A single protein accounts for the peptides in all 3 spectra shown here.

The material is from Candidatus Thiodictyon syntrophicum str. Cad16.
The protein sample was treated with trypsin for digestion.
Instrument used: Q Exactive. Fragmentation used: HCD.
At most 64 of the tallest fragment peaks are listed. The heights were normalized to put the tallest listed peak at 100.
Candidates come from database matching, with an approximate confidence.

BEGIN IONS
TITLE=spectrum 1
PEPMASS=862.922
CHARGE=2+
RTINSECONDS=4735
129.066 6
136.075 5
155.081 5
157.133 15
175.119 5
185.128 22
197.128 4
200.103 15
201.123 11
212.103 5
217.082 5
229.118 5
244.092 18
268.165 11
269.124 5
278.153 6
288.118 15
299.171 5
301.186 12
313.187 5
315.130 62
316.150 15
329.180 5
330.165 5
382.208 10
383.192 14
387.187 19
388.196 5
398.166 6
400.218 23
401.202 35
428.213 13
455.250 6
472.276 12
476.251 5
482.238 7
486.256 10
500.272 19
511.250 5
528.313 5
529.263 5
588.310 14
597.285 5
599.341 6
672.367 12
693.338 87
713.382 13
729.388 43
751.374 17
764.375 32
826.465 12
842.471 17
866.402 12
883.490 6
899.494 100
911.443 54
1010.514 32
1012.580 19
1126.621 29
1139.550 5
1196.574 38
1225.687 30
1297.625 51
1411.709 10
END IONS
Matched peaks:
278.153,y2
482.238,y4
693.338,y6
764.375,y7
911.443,y8
1010.514,y9
1139.550,y10
1196.574,y11
1297.625,y12
129.066,b2
200.103,b3
315.130,b4
428.213,b5
529.263,b6
511.250,b6-H2O
400.218,a5
244.092,int(GAD)
269.124,int(PNG)
288.118,int(TGE)
330.165,int(DIT)
387.187,int(DITG)
Interpretation: AGADITGEVFAPNGFMK
Confidence in the match: 0.99
Further peaks fit a co-eluting peptide: AITDVVNIGIGGSNLGPK, charge 2, m/z 862.98; its peaks: b2 185.128, y3 301.186, b4 401.202, b5 500.272, y5 528.313, b6 599.341, y7 672.367, b7 713.382, y8 729.388, b8 826.465, y9 842.471, b9 883.490, y10 899.494, y11 1012.580, y12 1126.621, y13 1225.687

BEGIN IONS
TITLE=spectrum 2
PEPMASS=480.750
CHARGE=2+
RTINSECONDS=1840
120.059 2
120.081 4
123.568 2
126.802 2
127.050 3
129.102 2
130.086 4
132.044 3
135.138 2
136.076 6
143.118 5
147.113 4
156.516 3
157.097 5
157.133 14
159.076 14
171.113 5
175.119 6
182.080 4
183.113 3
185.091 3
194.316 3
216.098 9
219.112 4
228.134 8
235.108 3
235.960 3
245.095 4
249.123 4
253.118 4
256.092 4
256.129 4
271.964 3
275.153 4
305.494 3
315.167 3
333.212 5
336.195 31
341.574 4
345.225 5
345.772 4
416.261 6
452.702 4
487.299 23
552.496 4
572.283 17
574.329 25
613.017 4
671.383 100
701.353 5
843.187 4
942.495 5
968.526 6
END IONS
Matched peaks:
175.119,y1
345.225,y3
416.261,y4
487.299,y5
574.329,y6
671.383,y7
336.195,y7 2+
159.076,b2
143.118,int(IG-CO)
157.097,int(PS-CO)
171.113,int(IG)
185.091,int(PS)
256.129,int(PSA)
Interpretation: TGMPSAAIGR
Confidence in the match: 0.99

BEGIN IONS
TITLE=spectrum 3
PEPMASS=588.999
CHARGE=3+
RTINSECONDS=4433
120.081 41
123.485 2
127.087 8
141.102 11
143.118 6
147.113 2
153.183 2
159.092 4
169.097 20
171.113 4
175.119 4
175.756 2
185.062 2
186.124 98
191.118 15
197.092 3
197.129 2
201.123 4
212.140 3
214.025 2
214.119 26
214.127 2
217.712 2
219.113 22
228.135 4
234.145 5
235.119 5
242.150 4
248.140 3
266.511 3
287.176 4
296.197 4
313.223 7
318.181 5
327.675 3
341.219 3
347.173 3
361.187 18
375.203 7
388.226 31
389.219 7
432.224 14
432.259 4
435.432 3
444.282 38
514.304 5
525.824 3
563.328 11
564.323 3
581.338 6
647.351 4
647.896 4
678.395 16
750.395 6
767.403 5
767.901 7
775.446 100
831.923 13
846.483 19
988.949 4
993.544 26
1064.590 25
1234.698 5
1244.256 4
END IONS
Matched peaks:
147.113,y1
234.145,y2
444.282,y4
581.338,y5
678.395,y6
775.446,y7
388.226,y7 2+
846.483,y8
993.544,y9
1064.590,y10
1234.698,y12
214.119,b2
361.187,b3
432.224,b4
563.328,y5-H2O
197.092,b2-NH3
186.124,a2
141.102,int(AP-CO)
143.118,int(AV-CO)
169.097,int(AP)
171.113,int(AV)
191.118,int(FA-CO)
201.123,int(IS)
219.113,int(FA)
228.135,int(AVG)
235.119,int(PH)
242.150,int(GIA)
318.181,int(VFA)
341.219,int(AVGI)
375.203,int(FAVG)
389.219,int(GIAF)
120.081,imm(F)
Interpretation: NVFAVGIAFAPPHPISK
Confidence in the match: 0.99

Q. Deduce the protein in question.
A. Sulfide:quinone reductase (THSYN_32215, A0A2K8UJ33).

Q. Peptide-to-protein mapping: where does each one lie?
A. AGADITGEVFAPNGFMK (297-313), NVFAVGIAFAPPHPISK (342-358), TGMPSAAIGR (375-384).

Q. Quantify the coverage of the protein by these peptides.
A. 9%, that is 44 of 486 residues.